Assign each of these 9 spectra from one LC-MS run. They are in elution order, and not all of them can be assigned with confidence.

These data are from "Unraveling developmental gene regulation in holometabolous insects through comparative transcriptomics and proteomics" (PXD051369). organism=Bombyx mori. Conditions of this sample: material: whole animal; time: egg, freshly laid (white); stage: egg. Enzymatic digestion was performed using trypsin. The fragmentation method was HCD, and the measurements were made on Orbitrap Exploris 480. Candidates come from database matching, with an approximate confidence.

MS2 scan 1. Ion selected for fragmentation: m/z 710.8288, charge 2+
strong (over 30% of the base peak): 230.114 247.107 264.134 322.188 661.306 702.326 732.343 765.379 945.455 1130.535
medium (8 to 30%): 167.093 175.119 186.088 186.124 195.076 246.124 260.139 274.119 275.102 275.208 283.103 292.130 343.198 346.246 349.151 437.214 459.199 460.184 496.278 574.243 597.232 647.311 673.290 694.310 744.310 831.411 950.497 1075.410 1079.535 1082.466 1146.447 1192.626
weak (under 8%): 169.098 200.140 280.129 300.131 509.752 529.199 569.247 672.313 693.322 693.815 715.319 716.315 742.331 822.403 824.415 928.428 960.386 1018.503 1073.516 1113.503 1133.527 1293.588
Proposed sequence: TWDH(+57.02)FTDDAKK - toss-up, 40%
Assigned peaks:
ion	m/z
a2	260.139
y2	275.208
y3	346.246
y8++	509.752
b8-H2O++	529.199
a5	716.315
b5	744.310
y7	824.415
b7	960.386
y8	1018.503
b8	1075.410
y9	1133.527
b9	1146.447

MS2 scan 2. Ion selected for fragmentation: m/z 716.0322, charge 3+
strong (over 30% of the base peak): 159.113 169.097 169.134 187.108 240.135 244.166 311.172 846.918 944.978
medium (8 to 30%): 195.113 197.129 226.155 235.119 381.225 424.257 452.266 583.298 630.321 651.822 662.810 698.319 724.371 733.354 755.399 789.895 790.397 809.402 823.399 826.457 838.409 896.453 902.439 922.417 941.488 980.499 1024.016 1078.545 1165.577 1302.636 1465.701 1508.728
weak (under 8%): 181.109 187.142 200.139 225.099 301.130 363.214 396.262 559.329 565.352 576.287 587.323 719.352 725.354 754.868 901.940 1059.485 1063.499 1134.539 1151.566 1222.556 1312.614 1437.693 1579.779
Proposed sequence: VSAPVNLYHSHDAW(+3.99)LAHPK - very likely, 85%
Assigned peaks:
ion	m/z
a2	159.113
b2-H2O	169.097
PV-CO internal	169.134
b2	187.108
PV internal	197.129
HS internal	225.099
y2-H2O	226.155
HP internal	235.119
b3-H2O	240.135
y2	244.166
YH internal	301.130
PVN internal	311.172
y3-H2O	363.214
y3	381.225
PVNL internal	424.257
y4	452.266
y5	565.352
y10++	583.298
PVNLY internal	587.323
y16+++	630.321
y11++	651.822
y12++	733.354
y13++	789.895
y13++ isotope	790.397
y7	826.457
y14-NH3++	838.409
y14++	846.918
y15++	896.453
y8	941.488
y16++	944.978
y17++	980.499
y18++	1024.016
y9	1078.545
y10	1165.577
y11	1302.636
y12	1465.701

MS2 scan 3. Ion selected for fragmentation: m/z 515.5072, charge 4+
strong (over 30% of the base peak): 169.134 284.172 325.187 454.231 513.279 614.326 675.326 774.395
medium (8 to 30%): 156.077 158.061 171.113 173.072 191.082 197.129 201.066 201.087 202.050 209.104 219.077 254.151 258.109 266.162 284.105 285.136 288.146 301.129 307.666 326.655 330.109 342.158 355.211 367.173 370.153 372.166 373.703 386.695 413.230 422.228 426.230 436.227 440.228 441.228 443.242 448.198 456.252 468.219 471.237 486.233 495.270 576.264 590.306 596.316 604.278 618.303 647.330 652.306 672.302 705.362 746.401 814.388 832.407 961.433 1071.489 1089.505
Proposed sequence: VAYHFGVPVGAEW(+31.99)TGTAHK - very likely, 90%
Assigned peaks:
ion	m/z
VP-CO internal	169.134
b2	171.113
VP internal	197.129
AE internal	201.087
AH internal	209.104
GVP internal	254.151
GAE internal	258.109
y2-H2O	266.162
y2	284.172
HF internal	285.136
YH internal	301.129
y6++	307.666
PVGA internal	325.187
HFG internal	342.158
y3	355.211
GTAH internal	367.173
AYH internal	372.166
b8++	436.227
HFGV internal	441.228
a4	443.242
YHF internal	448.198
PVGAE internal	454.231
y4	456.252
b4	471.237
y5-H2O	495.270
y5	513.279
a5	590.306
y6-H2O	596.316
y6	614.326
b5	618.303
a6	647.330
PVGAEW(+31.99) internal	672.302
b6	675.326
a7	746.401
b7	774.395
y7-H2O	814.388
y8	961.433
y10-H2O	1071.489
y10	1089.505

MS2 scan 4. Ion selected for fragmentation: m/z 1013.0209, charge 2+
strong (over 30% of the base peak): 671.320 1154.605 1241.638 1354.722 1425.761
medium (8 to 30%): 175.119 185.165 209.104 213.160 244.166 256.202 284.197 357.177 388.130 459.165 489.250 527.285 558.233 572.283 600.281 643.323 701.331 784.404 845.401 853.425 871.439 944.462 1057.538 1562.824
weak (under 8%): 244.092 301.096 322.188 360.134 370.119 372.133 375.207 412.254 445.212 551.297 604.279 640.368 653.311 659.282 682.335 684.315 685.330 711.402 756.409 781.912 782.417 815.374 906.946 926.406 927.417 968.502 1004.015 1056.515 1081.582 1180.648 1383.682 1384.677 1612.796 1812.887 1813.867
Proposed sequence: IVSM(+31.99)HALSPIVYMNYVR - very likely, 90%
Assigned peaks:
ion	m/z
y1	175.119
a2	185.165
HA internal	209.104
b2	213.160
M(+31.99)H internal	301.096
HAL internal	322.188
SM(+31.99)H-H2O internal	370.119
M(+31.99)HA internal	372.133
SM(+31.99)H internal	388.130
b4-H2O	445.212
SM(+31.99)HA internal	459.165
y4	551.297
b5	600.281
a6	643.323
b6-H2O	653.311
b6	671.320
y5	682.335
a7	756.409
y13++	781.912
y13++ isotope	782.417
b7	784.404
y6	845.401
b8-H2O	853.425
b8	871.439
y15++	906.946
y7	944.462
b9	968.502
p-H2O++	1004.015
b10	1081.582
y9	1154.605
b11	1180.648
y10	1241.638
y11	1354.722
y12	1425.761
y13	1562.824
y15	1812.887

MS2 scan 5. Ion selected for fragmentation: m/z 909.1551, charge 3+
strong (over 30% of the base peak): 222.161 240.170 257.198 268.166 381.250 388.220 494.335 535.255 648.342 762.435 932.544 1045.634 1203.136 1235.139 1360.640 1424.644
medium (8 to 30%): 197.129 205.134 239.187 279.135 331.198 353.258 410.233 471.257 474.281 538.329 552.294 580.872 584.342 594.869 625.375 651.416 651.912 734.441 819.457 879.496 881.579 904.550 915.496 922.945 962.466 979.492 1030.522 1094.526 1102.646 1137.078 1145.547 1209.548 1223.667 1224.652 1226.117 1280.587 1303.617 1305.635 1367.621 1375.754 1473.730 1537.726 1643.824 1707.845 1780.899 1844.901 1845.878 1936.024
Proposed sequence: KKPVALLMHGLLGSADDW(+31.99)LLM(+15.99)GPSK - very likely, 90%
Assigned peaks:
ion	m/z
PV internal	197.129
b2-H2O	239.187
b2-NH3	240.170
b2	257.198
PVA internal	268.166
y3	331.198
PVAL internal	381.250
y4	388.220
y5-CH4SO	471.257
PVALL internal	494.335
y5	535.255
b10++	538.329
y6-CH4SO	584.342
b11++	594.869
PVALLM internal	625.375
y6	648.342
b12++	651.416
b12++ isotope	651.912
b8	881.579
y8-CH4SO	915.496
y17++	922.945
y8-NH3	962.466
y8	979.492
y9-CH4SO	1030.522
y9	1094.526
y21++	1137.078
y10-CH4SO	1145.547
y23-CH4SO++	1203.136
y10	1209.548
y23-H2O++	1226.117
y23++	1235.139
y11	1280.587
y12-CH4SO	1303.617
y13-CH4SO	1360.640
y12	1367.621
y13	1424.644
y14-CH4SO	1473.730
y14	1537.726
y16-CH4SO	1643.824
y16	1707.845
y17-CH4SO	1780.899
y17	1844.901

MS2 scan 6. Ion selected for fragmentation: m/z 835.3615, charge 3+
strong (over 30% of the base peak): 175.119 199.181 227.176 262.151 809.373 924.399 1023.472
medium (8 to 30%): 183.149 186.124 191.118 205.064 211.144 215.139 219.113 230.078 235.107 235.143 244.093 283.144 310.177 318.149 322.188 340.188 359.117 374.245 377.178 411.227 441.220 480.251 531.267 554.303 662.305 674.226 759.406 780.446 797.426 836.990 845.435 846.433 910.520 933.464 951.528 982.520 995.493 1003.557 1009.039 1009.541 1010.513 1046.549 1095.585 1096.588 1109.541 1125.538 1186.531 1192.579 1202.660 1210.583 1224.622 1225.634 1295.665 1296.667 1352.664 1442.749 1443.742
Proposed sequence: NDEEE(+57.02)PLEASFYVDFMNNQR - long shot, 35% or NDEE(+57.02)EPLEASFYVDFMNNQR - long shot, 35%
Positional isomers that this scan does not fully resolve.
Assigned peaks (best match):
ion	m/z
y1	175.119
b2	230.078
PLE internal	340.188
b3	359.117
PLEA internal	411.227
y4	531.267
y5	662.305
b5	674.226
y6	809.373
y7	924.399
y8	1023.472
y9	1186.531

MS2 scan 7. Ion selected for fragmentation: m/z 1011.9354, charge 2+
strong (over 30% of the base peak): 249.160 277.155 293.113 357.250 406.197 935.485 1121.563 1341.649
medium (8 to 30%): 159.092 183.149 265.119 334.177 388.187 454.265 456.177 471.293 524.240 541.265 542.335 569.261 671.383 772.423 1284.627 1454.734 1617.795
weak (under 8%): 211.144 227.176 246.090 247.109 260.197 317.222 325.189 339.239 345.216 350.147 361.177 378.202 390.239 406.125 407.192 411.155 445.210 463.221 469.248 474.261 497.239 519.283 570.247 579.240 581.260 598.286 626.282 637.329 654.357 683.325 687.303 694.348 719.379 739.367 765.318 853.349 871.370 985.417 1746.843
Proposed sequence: no peptide assigned

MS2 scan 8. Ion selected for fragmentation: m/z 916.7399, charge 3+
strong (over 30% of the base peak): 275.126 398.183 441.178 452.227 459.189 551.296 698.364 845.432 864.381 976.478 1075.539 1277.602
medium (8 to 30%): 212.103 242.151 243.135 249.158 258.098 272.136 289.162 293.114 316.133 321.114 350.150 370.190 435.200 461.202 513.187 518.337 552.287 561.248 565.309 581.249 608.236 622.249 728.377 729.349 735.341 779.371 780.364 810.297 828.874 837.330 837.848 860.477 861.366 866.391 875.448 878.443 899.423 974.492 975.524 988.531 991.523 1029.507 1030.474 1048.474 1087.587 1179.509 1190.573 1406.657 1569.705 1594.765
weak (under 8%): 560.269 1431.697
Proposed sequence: HHW(+15.99)YLEPS(-18.01)MYESDVMFFVYNR - toss-up, 40% or HHWYLEPS(-18.01)M(+15.99)YESDVMFFVYNR - long shot, 35% or HHWYLEP(+15.99)S(-18.01)MYESDVMFFVYNR - long shot, 10%
Positional isomers that this scan does not fully resolve.
Assigned peaks (best match):
ion	m/z
LE internal	243.135
y2-NH3	272.136
b2	275.126
y2	289.162
YE internal	293.114
y3-NH3	435.200
y3	452.227
b3-H2O	459.189
y4	551.296
b9-H2O++	581.249
b4-H2O	622.249
y5	698.364
b5-H2O	735.341
y6	845.432
b6-H2O	864.381
y7	976.478
b8	1048.474
y8	1075.539
b9	1179.509
y9	1190.573
y10	1277.602
y11	1406.657
y12	1569.705

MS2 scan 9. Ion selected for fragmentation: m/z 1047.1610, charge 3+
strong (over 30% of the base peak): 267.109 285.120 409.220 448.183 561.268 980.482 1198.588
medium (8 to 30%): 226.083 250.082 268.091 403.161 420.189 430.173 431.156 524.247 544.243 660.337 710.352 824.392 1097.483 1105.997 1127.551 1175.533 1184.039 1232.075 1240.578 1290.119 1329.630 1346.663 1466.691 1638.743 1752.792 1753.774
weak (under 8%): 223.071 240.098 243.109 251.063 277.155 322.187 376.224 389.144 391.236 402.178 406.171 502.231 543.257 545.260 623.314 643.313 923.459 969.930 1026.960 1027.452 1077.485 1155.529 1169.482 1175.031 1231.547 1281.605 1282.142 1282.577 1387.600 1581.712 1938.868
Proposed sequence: (+42.01)-NQYLVLGVGTNWNGDHMAFGVNSVDSFR - toss-up, 60%
Assigned peaks:
ion	m/z
b2-H2O	267.109
b2-NH3	268.091
YL internal	277.155
b2	285.120
y2	322.187
YLV internal	376.224
TNW internal	402.178
y3	409.220
a3	420.189
b3-H2O	430.173
b3-NH3	431.156
b3	448.183
y4	524.247
b4-H2O	543.257
b4-NH3	544.243
b4	561.268
y5	623.314
b5-NH3	643.313
b5	660.337
y6	710.352
y7	824.392
y8	923.459
y17++	969.930
y9	980.482
y18++	1026.960
y19++	1077.485
y20-NH3++	1097.483
y20++	1105.997
y10	1127.551
y21++	1155.529
y22-H2O++	1175.031
y22-NH3++	1175.533
y22++	1184.039
y11	1198.588
y23-NH3++	1232.075
y23++	1240.578
y24-NH3++	1281.605
y24++	1290.119
y12	1329.630
y25++	1346.663
y13	1466.691
y14	1581.712
y15	1638.743
y16	1752.792
y17	1938.868